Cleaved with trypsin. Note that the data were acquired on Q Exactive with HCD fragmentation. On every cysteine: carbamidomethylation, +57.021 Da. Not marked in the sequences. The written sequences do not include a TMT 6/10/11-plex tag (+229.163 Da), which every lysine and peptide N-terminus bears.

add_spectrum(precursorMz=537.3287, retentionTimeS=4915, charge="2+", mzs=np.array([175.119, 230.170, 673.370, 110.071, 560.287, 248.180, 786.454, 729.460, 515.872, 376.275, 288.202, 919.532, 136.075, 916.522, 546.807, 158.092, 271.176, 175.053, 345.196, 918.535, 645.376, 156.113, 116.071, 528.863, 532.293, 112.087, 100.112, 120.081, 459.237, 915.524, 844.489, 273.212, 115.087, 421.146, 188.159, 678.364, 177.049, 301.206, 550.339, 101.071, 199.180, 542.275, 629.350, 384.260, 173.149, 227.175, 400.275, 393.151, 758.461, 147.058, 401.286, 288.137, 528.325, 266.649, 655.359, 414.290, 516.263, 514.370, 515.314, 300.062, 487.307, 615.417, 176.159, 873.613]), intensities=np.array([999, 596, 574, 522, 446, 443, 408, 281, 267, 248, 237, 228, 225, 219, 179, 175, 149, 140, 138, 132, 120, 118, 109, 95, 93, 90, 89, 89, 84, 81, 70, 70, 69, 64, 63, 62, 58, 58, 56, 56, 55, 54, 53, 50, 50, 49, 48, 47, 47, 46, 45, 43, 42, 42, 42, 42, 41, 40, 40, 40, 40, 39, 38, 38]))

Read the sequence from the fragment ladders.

With a charge of 2+, the precursor at m/z 537.3287 amounts to 1072.643 Da as a neutral molecule.

The y-ion series, read from the C-terminus, with a start of 19.018 (water plus a proton):
y1 175.119: +156.101 = R
y2 288.202: +113.083 = L/I
y3 401.286: +113.084 = L/I
y4 514.370: +113.084 = L/I
y5 615.417: +101.047 = T
y6 729.460: +114.043 = N
MH+ minus the last y ion: 344.19 = D with the terminal +229.16

From a start of one proton (1.007), the b ions read from the N-terminal end:
b1 345.196: +344.189 = D with the terminal +229.16
b2 459.237: +114.041 = N
b3 560.287: +101.050 = T
b4 673.370: +113.083 = L/I
b5 786.454: +113.084 = L/I
Step from the final b ion to the whole peptide (MH+ - H2O): 269.19 = a gap, perhaps L/I + R

Match: DNTLLLR, calculated mass 1072.644 Da. The ladders do not distinguish L from I.

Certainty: 0.99
Marked peaks: immonium R-NH3 (112.09); y(1)-NH3 (158.09); y(1) (175.12); LL-CO internal (199.18); LL internal (227.18); whole tag (230.17); y(2)-NH3 (271.18); y(2) (288.20); b(1) (345.20); y(3)-NH3 (384.26); y(3) (401.29); b(2) (459.24); y(4) (514.37); prec-H2O²⁺ (528.33); a(3) (532.29); b(3)-H2O (542.28); b(3) (560.29); y(5) (615.42); a(4) (645.38); b(4)-H2O (655.36); b(4) (673.37); y(6) (729.46); a(5) (758.46); b(5) (786.45)